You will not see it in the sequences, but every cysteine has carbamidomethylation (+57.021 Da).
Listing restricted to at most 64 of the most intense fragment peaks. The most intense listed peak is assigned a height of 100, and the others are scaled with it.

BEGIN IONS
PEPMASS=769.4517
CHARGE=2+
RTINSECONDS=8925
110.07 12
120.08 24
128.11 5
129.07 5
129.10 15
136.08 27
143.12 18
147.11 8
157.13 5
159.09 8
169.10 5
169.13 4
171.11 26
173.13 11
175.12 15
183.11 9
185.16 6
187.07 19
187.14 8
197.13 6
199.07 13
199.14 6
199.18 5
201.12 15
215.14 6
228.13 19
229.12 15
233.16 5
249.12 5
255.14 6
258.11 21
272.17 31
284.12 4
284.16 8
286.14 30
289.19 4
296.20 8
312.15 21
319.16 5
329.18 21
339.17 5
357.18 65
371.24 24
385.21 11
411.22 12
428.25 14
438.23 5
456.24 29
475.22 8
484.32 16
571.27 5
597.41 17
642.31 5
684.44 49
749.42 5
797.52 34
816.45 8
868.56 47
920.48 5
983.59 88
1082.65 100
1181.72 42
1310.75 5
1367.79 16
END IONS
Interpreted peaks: 129.07 (int. AG), 143.12 (a2), 169.13 (int. VP-CO), 171.11 (b2), 173.13 (int. LS-CO), 175.12 (y1), 183.11 (int. LS-H2O), 187.07 (int. GE), 197.13 (int. VP), 199.14 (int. VV), 201.12 (int. LS), 228.13 (b3), 229.12 (int. EV), 255.14 (y2-NH3), 258.11 (int. AGE), 272.17 (y2), 286.14 (int. GEV), 329.18 (a4), 339.17 (b4-H2O), 357.18 (b4), 371.24 (y3), 385.21 (int. GEVV), 428.25 (a5), 438.23 (b5-H2O), 456.24 (b5), 484.32 (y4), 597.41 (y5), 684.44 (y6), 797.52 (y7), 868.56 (y8), 983.59 (y9), 1082.65 (y10), 1181.72 (y11), 1367.79 (y13)
Peptide: VAGEVVDALSIIVPR [99%]
Mods: none
Error: +0.8 ppm
Matched intensity: 76%
Neutral mass: 1536.889 Da
Order not shown by the fragments: V1-A2

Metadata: Sample conditions: organism: microbial mat metagenome (Epsilon- and Gammaproteobacteria); material: filamentous microbial biofilm; setting: shallow-water marine gas vent, about 3 m depth; extract: total protein, Laemmli buffer and urea, in-gel trypsin digest; method: label-free nanoLC-MS/MS, C18, Q Exactive HF, data-dependent acquisition. The proteins had been digested by trypsin.